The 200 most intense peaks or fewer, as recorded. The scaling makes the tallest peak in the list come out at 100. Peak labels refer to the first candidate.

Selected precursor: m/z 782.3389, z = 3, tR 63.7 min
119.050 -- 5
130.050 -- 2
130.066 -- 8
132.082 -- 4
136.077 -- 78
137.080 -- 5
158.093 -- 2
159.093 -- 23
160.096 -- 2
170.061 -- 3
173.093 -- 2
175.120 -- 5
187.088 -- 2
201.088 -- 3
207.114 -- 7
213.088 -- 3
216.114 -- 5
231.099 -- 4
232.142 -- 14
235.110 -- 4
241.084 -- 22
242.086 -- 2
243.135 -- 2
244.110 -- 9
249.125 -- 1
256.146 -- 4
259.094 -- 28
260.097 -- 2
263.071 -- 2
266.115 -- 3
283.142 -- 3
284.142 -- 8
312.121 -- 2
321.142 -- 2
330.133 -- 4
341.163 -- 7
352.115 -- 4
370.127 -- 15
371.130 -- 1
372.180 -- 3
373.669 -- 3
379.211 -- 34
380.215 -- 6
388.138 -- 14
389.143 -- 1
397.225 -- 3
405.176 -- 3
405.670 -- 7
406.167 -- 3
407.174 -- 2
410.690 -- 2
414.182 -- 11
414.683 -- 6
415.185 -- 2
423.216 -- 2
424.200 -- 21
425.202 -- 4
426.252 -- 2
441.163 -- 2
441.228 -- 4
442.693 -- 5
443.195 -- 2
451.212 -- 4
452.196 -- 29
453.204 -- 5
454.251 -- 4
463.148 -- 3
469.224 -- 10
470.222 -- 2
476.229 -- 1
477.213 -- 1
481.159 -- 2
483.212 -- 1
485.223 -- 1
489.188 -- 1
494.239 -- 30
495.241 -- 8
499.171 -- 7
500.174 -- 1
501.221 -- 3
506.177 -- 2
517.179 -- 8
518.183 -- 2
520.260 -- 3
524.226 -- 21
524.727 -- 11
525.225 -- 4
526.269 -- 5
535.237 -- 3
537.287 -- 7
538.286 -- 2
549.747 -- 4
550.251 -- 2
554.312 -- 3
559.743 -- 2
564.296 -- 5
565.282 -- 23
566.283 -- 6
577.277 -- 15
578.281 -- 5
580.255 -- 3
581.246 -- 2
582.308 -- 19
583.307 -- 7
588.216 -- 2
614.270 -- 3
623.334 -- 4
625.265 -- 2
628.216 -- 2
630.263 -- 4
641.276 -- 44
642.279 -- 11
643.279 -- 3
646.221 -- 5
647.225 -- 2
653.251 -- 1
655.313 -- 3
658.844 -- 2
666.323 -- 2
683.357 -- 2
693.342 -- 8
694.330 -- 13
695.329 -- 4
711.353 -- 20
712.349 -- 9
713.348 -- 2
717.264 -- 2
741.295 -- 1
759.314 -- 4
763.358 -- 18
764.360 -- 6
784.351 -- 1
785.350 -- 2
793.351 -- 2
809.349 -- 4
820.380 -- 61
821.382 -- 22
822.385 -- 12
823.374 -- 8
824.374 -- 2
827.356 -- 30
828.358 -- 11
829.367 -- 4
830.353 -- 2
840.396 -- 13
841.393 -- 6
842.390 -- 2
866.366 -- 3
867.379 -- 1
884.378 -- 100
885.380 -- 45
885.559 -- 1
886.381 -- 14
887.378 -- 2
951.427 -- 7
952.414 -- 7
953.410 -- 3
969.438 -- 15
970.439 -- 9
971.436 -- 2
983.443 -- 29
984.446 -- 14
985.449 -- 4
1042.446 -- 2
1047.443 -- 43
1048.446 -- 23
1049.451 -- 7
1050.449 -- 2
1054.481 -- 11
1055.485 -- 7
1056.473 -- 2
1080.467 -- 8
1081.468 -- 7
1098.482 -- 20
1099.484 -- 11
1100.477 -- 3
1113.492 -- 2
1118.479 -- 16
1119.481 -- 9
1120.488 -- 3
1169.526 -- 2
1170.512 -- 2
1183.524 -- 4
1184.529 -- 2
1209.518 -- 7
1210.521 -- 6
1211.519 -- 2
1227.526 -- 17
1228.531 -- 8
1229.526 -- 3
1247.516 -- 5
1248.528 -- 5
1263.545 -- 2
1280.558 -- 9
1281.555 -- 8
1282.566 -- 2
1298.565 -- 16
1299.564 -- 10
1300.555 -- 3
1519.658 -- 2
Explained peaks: 175.120 -> y1; 232.142 -> y2; 379.211 -> y3; 494.239 -> y4; 641.276 -> y5; 321.142 -> y5²⁺; 827.356 -> y6; 414.182 -> y6²⁺; 884.378 -> y7; 442.693 -> y7²⁺; 1047.443 -> y8; 524.226 -> y8²⁺; 1118.479 -> y9; 559.743 -> y9²⁺; 1247.516 -> y10; 1080.467 -> y17²⁺; 283.142 -> b3; 469.224 -> b4; 582.308 -> b5; 711.353 -> b6; 840.396 -> b7; 969.438 -> b8; 1098.482 -> b9; 1227.526 -> b10; 1298.565 -> b11; 476.229 -> y4-H2O; 477.213 -> y4-NH3; 577.277 -> y5-CH4SO; 763.358 -> y6-CH4SO; 809.349 -> y6-H2O; 405.176 -> y6-H2O²⁺; 405.670 -> y6-NH3²⁺; 820.380 -> y7-CH4SO; 866.366 -> y7-H2O; 410.690 -> y7-CH4SO²⁺; 983.443 -> y8-CH4SO; 1054.481 -> y9-CH4SO; 1183.524 -> y10-CH4SO; 266.115 -> b3-NH3; 451.212 -> b4-H2O; 452.196 -> b4-NH3; 564.296 -> b5-H2O; 565.282 -> b5-NH3; 693.342 -> b6-H2O; 694.330 -> b6-NH3; 823.374 -> b7-NH3; 951.427 -> b8-H2O; 952.414 -> b8-NH3; 1209.518 -> b10-H2O; 1280.558 -> b11-H2O; 158.093 -> a2; 441.228 -> a4; 554.312 -> a5; 683.357 -> a6; 173.093 -> int(EA-CO); 201.088 -> int(EA); 207.114 -> int(AY-CO); 216.114 -> int(GW-CO); 231.099 -> int(EE-CO); 235.110 -> int(AY); 241.084 -> int(EE-H2O); 243.135 -> int(LE); 244.110 -> int(GW); 256.146 -> int(PW-CO); 259.094 -> int(EE); 263.071 -> int(M[+15.9949]D); 284.142 -> int(PW); 312.121 -> int(EEA-H2O); 330.133 -> int(EEA); 341.163 -> int(GPW); 370.127 -> int(EEE-H2O); 372.180 -> int(LEE); 388.138 -> int(EEE); 397.225 -> int(PWL); 407.174 -> int(YGW); 454.251 -> int(GPWL); 501.221 -> int(LEEE); 506.177 -> int(GWM[+15.9949]D); 517.179 -> int(EEEE); 526.269 -> int(PWLE); 655.313 -> int(PWLEE); 136.077 -> imm(Y); 159.093 -> imm(W); 137.080 -> imm(Y)+i; 160.096 -> imm(W)+i; 242.086 -> int(EE-H2O)+i; 260.097 -> int(EE)+i; 371.130 -> int(EEE-H2O)+i; 380.215 -> y3+i; 389.143 -> int(EEE)+i; 414.683 -> y6²⁺+i; 415.185 -> y6²⁺+2i; 443.195 -> y7²⁺+i; 495.241 -> y4+i; 518.183 -> int(EEEE)+i; 524.727 -> y8²⁺+i; 525.225 -> y8²⁺+2i; 566.283 -> b5-NH3+i; 578.281 -> y5-CH4SO+i; 583.307 -> b5+i; 642.279 -> y5+i; 643.279 -> y5+2i; 695.329 -> b6-NH3+i; 764.360 -> y6-CH4SO+i; 821.382 -> y7-CH4SO+i; 822.385 -> y7-CH4SO+2i; 824.374 -> b7-NH3+i; 828.358 -> y6+i; 829.367 -> y6+2i; 841.393 -> b7+i; 842.390 -> b7+2i; 885.380 -> y7+i; 886.381 -> y7+2i; 887.378 -> y7+3i; 953.410 -> b8-NH3+i; 970.439 -> b8+i; 971.436 -> b8+2i; 984.446 -> y8-CH4SO+i; 985.449 -> y8-CH4SO+2i; 1048.446 -> y8+i; 1049.451 -> y8+2i; 1050.449 -> y8+3i; 1055.485 -> y9-CH4SO+i; 1099.484 -> b9+i; 1119.481 -> y9+i; 1120.488 -> y9+2i; 1184.529 -> y10-CH4SO+i; 1210.521 -> b10-H2O+i; 1211.519 -> b10-H2O+2i; 1228.531 -> b10+i; 1229.526 -> b10+2i; 1248.528 -> y10+i; 1281.555 -> b11-H2O+i; 1282.566 -> b11-H2O+2i; 1299.564 -> b11+i
Leading candidate: QGPWLEEEEEAYGWM[+15.9949]DFGR
Match probability: 99%
Also possible: n/a
Mods: oxidation on M15; Chemical formula: C105H141N25O35S; Calculated mass: 2343.9743 Da; Mass error: +8.8 ppm; Explained intensity: 88%; Cleavages seen: 17 of 18; From protein: Gastrin (GAST, P01350); Location: 76-94; Neutral mass: 2343.995 Da; Residues the ladder does not order: Q1-G2

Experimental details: The sample material stems from Homo sapiens. The peptides come from proteins digested with trypsin. The peptide ions were fragmented by HCD.